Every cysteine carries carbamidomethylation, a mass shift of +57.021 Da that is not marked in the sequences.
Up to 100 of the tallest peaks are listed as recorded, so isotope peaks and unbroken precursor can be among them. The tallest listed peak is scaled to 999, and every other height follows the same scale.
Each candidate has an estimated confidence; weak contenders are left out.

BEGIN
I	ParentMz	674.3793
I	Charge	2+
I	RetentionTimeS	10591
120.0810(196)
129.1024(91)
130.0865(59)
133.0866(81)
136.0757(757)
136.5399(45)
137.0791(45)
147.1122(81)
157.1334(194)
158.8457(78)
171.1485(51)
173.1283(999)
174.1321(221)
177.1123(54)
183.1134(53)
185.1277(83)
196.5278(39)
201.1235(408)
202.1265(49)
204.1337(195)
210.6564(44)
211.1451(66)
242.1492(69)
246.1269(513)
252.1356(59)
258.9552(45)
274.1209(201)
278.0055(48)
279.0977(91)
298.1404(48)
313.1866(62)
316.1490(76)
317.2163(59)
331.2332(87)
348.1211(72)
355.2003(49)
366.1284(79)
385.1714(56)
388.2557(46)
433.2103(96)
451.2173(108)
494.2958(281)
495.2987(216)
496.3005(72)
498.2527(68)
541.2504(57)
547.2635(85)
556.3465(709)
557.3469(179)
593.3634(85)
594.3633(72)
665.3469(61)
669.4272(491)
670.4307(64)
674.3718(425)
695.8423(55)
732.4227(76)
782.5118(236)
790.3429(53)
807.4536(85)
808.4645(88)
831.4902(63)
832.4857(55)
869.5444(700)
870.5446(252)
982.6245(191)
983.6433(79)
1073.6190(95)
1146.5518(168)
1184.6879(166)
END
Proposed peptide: YN[Deamidated]SLSILPAALGK
Match probability: 0.99
Mods: deamidation on N2
Elemental formula: C62H102N14O19
Mass error: -0.4 ppm
Backbone bonds with an ion: 11 of 12
Source protein: Prostamide/prostaglandin F synthase (PRXL2B, Q8TBF2)
Species: Homo sapiens
Residues whose order the peaks leave open: P8-A9
Peak assignments: y1 147.1122; y2 204.1337; y3 317.2163; y4 388.2557; y6 556.3465; y7 669.4272; y8 782.5118; y9 869.5444; y10 982.6245; y12 1184.6879; b2 279.0977; b3 366.1284; y1-H2O 129.1024; y1-NH3 130.0865; b3-H2O 348.1211; internal-AL-CO 157.1334; internal-SL-CO 173.1283; internal-SL-H2O 183.1134; internal-AL 185.1277; internal-SL 201.1235; internal-LP 211.1451; internal-ALG 242.1492; internal-N[Deamidated]SL-H2O 298.1404; internal-AALG 313.1866; internal-N[Deamidated]SL 316.1490; Y immonium 136.0757; Y immonium iso1 137.0791; internal-SL-CO iso1 174.1321; internal-SL iso1 202.1265; y6 iso1 557.3469; y7 iso1 670.4307; y9 iso1 870.5446

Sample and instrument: Sample from Homo sapiens. The protease here was trypsin. Fragmentation technique: HCD.